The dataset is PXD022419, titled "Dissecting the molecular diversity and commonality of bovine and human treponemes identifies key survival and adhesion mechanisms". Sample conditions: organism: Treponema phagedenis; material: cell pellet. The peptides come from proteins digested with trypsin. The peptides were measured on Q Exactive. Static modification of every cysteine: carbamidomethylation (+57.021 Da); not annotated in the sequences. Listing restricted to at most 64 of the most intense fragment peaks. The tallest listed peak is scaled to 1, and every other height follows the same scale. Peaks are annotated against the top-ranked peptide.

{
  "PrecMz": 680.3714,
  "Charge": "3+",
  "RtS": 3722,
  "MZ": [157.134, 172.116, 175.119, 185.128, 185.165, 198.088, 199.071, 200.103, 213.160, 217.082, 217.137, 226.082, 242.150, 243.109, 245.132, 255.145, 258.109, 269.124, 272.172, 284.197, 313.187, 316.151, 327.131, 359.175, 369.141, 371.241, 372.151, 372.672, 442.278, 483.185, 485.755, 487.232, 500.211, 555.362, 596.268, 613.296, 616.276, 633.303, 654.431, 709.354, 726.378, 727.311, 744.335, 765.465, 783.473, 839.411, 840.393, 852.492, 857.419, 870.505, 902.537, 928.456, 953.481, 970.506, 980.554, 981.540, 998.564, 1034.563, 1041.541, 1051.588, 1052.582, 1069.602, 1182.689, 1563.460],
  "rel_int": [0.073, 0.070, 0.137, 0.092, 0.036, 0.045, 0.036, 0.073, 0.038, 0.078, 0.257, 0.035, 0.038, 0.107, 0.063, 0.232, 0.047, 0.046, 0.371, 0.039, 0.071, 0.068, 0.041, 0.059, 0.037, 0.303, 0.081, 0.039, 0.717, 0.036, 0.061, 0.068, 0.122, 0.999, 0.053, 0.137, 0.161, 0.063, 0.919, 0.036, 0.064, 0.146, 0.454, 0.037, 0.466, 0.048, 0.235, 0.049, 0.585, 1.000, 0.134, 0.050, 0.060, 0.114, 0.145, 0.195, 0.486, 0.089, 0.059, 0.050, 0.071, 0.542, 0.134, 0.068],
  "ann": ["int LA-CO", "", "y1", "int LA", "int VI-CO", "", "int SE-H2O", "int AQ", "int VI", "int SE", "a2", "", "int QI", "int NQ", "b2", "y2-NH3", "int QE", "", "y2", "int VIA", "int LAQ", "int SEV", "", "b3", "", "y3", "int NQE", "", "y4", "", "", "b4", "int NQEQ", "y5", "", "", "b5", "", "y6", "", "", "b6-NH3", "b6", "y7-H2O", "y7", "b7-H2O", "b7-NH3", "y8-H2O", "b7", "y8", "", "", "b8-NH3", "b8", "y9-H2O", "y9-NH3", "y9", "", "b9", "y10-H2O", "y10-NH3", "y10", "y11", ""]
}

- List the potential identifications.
  MINQEQILAQSEVIAVPR (99%)

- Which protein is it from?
  DUF4912 domain-containing protein (FUT82_06125, A0A0B7GQR7, Treponema phagedenis), residues 156 to 173.

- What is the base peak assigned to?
  m/z 870.505 represents y8, namely the last 8 residues (SEVIAVPR), charge 1+.